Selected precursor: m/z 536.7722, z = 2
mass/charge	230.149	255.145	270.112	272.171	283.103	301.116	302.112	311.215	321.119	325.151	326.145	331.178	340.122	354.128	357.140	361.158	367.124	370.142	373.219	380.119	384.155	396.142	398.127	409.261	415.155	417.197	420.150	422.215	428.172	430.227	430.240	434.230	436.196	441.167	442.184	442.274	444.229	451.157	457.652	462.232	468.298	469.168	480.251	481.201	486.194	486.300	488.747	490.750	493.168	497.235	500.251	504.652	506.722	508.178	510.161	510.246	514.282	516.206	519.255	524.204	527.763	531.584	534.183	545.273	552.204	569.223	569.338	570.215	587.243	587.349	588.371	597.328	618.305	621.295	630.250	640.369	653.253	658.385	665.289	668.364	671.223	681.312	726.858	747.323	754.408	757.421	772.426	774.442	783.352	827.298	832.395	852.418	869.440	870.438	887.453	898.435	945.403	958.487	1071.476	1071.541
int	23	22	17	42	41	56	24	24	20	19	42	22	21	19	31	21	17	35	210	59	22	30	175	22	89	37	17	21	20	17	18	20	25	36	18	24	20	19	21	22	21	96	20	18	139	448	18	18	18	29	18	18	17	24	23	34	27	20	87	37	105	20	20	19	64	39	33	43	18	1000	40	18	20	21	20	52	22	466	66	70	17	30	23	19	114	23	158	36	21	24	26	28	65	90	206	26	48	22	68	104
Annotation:
272.171: y2
373.219: y3
486.300: y4
587.349: y5
658.385: y6
772.426: y7
887.453: y8
444.229: y8++
958.487: y9
301.116: b4
415.155: b5
486.194: b6
587.243: b7
898.435: b10
255.145: y2-NH3
468.298: y4-H2O
569.338: y5-H2O
640.369: y6-H2O
754.408: y7-H2O
869.440: y8-H2O
870.438: y8-NH3
283.103: b4-H2O
398.127: b5-NH3
469.168: b6-NH3
569.223: b7-H2O
570.215: b7-NH3
783.352: b9-H2O
527.763: prec-H2O++
Potential peptides:
  GGADNATLTPR - confident, 99%
PTMs: none | Elemental formula: C43H73N15O17 | Calculated mass: 1071.5309 Da | Precursor error: -1.0 ppm | Share of listed intensity explained: 65% | Cleavages seen: 9 of 10 | Protein: Putative pyridoxal reductase (YPR127W, Q06494) | Location: 90-100 | Protein's organism: Saccharomyces cerevisiae | Observed mass: 1071.530 Da

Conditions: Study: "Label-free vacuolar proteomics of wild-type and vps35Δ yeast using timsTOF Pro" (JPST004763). The sample was sourced from Saccharomyces cerevisiae. Sample details: strain: BY4741; material: isolated vacuoles; genotype: vps35 deletion; time: stationary phase. The sample was digested using trypsin. The mass spectrometer was timsTOF Pro.